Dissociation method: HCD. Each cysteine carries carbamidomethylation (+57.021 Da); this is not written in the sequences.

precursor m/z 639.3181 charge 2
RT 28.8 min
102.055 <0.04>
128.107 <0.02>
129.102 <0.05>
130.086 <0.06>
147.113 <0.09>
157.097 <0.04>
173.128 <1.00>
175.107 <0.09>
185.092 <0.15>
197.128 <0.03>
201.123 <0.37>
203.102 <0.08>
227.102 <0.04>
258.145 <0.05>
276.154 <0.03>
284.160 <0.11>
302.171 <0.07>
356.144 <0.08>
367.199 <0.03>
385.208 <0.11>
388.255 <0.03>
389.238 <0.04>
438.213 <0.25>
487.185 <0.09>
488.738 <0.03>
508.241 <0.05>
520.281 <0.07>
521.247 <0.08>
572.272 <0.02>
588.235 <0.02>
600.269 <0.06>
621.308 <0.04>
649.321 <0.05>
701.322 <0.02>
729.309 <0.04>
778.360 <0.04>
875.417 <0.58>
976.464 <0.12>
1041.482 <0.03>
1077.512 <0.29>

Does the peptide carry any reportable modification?
Nope.

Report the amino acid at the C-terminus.
Lysine (K)

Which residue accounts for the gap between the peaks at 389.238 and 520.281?
The observed gap, 131.043, agrees with the residue mass of methionine (M), 131.040.

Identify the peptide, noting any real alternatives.
1) SITTPEEMIEK [very strong, 99%]

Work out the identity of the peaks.
147.113	y1
276.154	y2
389.238	y3
520.281	y4
649.321	y5
778.360	y6
875.417	y7
438.213	y7^2
976.464	y8
488.738	y8^2
1077.512	y9
201.123	b2
302.171	b3
129.102	y1-H2O
130.086	y1-NH3
258.145	y2-H2O
284.160	b3-H2O
385.208	b4-H2O
173.128	a2
175.107	int TT-CO
185.092	int TT-H2O
203.102	int TT
227.102	int PE
356.144	int PEE
487.185	int PEEM
600.269	int PEEMI
729.309	int PEEMIE
102.055	immonium E

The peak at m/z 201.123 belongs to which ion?
Assignment for m/z 201.123: b2, i.e. the first 2 residues (SI), charge 1+.

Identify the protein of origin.
Coxsackievirus and adenovirus receptor (CXADR, P78310), residues 21 to 31.

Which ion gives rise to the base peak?
m/z 173.128 is a2: the first 2 residues (SI), charge 1+, minus CO.

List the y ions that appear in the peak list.
y1, y2, y3, y4, y5, y6, y7, y8 and y9.